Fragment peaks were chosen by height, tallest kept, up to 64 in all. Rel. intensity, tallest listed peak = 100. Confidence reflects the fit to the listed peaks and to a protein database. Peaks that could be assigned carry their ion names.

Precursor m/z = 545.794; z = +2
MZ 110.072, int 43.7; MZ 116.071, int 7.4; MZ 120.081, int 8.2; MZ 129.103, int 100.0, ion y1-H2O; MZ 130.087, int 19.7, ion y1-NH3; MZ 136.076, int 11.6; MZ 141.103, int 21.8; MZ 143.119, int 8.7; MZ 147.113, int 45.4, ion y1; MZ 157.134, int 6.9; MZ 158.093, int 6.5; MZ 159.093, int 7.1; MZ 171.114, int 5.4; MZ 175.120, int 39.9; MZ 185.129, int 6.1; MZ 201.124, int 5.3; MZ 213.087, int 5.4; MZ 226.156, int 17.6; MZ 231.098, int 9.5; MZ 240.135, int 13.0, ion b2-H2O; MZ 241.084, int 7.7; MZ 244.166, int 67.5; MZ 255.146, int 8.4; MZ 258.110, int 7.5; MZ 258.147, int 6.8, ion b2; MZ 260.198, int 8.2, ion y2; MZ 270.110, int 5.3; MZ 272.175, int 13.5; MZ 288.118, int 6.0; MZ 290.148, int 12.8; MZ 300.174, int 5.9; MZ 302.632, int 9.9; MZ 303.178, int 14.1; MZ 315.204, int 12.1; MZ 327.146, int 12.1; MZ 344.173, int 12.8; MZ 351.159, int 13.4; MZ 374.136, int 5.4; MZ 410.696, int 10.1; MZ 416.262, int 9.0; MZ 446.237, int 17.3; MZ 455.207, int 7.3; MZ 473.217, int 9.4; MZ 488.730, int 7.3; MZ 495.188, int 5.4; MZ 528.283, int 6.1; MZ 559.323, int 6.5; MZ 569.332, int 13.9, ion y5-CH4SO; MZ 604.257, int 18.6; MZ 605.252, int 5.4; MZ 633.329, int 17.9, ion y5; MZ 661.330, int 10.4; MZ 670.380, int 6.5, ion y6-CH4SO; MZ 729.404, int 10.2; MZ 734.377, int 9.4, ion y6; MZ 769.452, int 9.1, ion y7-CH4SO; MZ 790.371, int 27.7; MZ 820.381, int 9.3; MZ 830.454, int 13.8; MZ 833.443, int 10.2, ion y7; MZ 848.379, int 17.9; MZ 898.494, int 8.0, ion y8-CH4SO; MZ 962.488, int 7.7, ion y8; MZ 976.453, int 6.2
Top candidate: KEVTPEM[+15.9949]LK
Confidence in the match: 99%
Theoretical neutral mass: 1089.5740 Da; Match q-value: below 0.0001; Measured neutral mass: 1089.573 Da
Probably co-isolated: EETGQQLGAR, 2+, precursor 544.77. Ions: y1 175.12, y3 303.18, y4 416.26, y7 729.40, y8 830.45

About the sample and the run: Proteolytic enzyme: trypsin. Method used for fragmentation: HCD.